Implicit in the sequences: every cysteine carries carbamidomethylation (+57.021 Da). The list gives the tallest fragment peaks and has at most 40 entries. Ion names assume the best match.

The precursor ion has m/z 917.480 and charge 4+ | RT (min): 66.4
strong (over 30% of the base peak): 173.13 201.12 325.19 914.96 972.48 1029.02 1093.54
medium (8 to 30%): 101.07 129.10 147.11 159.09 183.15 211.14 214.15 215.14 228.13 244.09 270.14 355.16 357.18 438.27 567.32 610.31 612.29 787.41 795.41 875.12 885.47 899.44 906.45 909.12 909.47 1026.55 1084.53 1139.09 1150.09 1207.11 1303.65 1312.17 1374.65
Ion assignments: 147.11 -> y(1) +K; 914.96 -> y(15)^2; 610.31 -> y(15)^3; 972.48 -> y(16)^2 +D; 1029.02 -> y(17)^2 +I; 1093.54 -> y(18)^2 +E; 1150.09 -> y(19)^2 +L; 1207.11 -> y(20)^2 +N; 1312.17 -> y(22)^2 +PL; 875.12 -> y(22)^3; 201.12 -> b(2) +TV; 129.10 -> y(1)-18; 885.47 -> y(7)-18; 906.45 -> y(15)-17^2; 1084.53 -> y(18)-18^2; 1303.65 -> y(22)-17^2; 270.14 -> b(3)-18; 612.29 -> b(6)-18; 1026.55 -> b(10)-18; 173.13 -> a(2); 183.15 -> int. PL-28; 211.14 -> int. PL; 215.14 -> int. LT; 228.13 -> int. LN; 244.09 -> int. NE; 325.19 -> int. PLN; 357.18 -> int. NLE; 438.27 -> int. PLNL; 567.32 -> int. PLNLE; 101.07 -> immonium Q
Call: TVSVNESLLTPLNLEIDPNAQCVKQEEKEQIK 0.90
Mods: only the fixed ones
Elemental formula: C157H264N42O56S
Calculated monoisotopic mass: 3665.8822 Da
Matched intensity: 86%
Bond coverage: 9 of 31
Measured neutral mass: 3665.891 Da

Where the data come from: The sample comes from Homo sapiens. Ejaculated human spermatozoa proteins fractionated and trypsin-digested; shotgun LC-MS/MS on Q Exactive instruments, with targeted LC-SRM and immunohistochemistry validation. The sample: material: ejaculated spermatozoa. Fragmentation technique: HCD.